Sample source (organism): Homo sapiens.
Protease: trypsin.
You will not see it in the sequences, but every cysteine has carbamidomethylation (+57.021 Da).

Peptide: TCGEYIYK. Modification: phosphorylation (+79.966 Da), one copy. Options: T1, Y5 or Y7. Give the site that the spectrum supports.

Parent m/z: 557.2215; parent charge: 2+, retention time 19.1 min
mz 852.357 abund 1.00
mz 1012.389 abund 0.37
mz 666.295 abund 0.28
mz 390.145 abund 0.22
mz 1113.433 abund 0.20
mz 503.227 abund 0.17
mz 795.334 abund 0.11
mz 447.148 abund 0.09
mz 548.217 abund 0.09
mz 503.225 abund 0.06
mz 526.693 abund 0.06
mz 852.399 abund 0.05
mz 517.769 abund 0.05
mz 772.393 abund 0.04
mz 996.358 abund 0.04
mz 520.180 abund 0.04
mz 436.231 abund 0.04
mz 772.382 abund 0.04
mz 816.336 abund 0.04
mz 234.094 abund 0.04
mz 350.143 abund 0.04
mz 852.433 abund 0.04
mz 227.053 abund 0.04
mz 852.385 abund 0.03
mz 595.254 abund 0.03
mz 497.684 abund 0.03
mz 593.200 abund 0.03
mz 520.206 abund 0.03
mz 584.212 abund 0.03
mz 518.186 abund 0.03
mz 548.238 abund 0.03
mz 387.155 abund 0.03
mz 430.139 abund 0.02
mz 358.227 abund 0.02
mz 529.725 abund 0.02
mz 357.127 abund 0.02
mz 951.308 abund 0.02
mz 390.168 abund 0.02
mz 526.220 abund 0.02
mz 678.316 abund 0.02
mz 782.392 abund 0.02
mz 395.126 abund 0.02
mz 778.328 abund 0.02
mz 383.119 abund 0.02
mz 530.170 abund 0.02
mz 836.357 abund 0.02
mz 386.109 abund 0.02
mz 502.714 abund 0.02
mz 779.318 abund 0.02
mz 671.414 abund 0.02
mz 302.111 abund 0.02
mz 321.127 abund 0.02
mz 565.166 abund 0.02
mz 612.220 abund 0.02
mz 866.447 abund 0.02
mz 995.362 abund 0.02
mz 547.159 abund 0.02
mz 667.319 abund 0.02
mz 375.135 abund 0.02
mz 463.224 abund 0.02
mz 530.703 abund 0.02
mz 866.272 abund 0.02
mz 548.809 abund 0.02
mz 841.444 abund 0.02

The site is Y7: TCGEYIY[Phospho]K. Ion(s) y2 at 390.145 and y3 at 503.227: match for Y7, no match for Y5. Looking at y4 at 666.295, y6 at 852.357 and y7 at 1012.389, the match is with Y7, not with T1.

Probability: 99%
Identified fragments:
234.09	a2
390.15	y2
430.14	b4-H2O
463.22	int(GEYI)
503.23	y3
548.22	precursor-H2O++
593.20	b5-H2O
666.30	y4
795.33	y5
852.36	y6
995.36	y7-NH3
1012.39	y7
1113.43	precursor